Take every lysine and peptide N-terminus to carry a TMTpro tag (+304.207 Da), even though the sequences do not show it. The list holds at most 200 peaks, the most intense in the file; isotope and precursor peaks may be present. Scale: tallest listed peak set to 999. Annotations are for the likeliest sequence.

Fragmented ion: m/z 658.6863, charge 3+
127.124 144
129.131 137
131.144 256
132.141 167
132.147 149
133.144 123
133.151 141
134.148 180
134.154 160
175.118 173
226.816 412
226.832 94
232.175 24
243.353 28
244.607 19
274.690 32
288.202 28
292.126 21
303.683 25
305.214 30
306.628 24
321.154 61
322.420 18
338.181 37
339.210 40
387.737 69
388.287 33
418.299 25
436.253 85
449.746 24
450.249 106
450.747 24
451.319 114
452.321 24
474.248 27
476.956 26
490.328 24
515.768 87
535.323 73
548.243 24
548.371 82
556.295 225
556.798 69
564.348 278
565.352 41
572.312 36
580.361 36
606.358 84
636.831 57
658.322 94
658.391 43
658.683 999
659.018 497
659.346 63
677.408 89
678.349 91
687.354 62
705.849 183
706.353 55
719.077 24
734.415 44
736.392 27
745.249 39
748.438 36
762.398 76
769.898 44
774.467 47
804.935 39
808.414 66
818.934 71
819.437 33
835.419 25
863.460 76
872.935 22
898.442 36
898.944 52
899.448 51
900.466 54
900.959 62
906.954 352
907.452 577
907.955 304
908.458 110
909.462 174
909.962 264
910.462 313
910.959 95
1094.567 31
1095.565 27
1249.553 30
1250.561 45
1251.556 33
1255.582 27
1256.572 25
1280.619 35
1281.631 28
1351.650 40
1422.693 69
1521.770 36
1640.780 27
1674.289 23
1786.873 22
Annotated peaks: 175.118 [y1 +R], 338.181 [y2 +Y], 564.348 [y4 +LL], 808.414 [y6 +ED], 556.295 [y8(2+) +FR], 769.898 [y13(2+)], 436.253 [b1 +M], 535.323 [b2 +V], 606.358 [b3 +A], 734.415 [b5 +AG], 863.460 [b6 +E], 705.849 [b10(2+)], 762.398 [b11(2+) +L], 818.934 [b12(2+) +L], 900.466 [b13(2+) +Y], 321.154 [y2-NH3], 474.248 [y7-NH3(2+)], 1094.567 [y8-NH3], 1280.619 [y10-NH3], 1351.650 [y11-NH3], 1422.693 [y12-NH3], 1521.770 [y13-NH3], 658.683 [prec(3+)], 548.243 [int FRED], 305.214 [intact tag], 127.124 [tag reporter], 129.131 [tag reporter], 131.144 [tag reporter], 132.141 [tag reporter], 132.147 [tag reporter], 133.144 [tag reporter], 133.151 [tag reporter], 134.148 [tag reporter], 134.154 [tag reporter], 556.798 [y8(2+) 13C], 565.352 [y4 13C], 659.018 [prec(3+) 13C], 706.353 [b10(2+) 13C], 819.437 [b12(2+) 13C], 1095.565 [y8-NH3 13C], 1281.631 [y10-NH3 13C]
Interpretation: MVAAGEFREDLLYR [firm, 99%]
Modifications: only the fixed ones; Intensity explained: 51%; Protein match: Transcriptional regulator (dctD, Q6MJ90); Observed mass: 1973.037 Da; Residues the ladder does not order: A4-G5, F7-R8, E9-D10

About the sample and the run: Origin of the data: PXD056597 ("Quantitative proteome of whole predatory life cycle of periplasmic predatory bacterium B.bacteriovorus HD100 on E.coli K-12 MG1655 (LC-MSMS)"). The specimen is from Bdellovibrio bacteriovorus HD100. Conditions of this sample: strain: HD100 and K-12 MG1655; material: cell pellet; genotype: wild type; medium: Ca/HEPES buffer. Digest: trypsin. The experiment used Orbitrap Fusion Lumos as its mass spectrometer.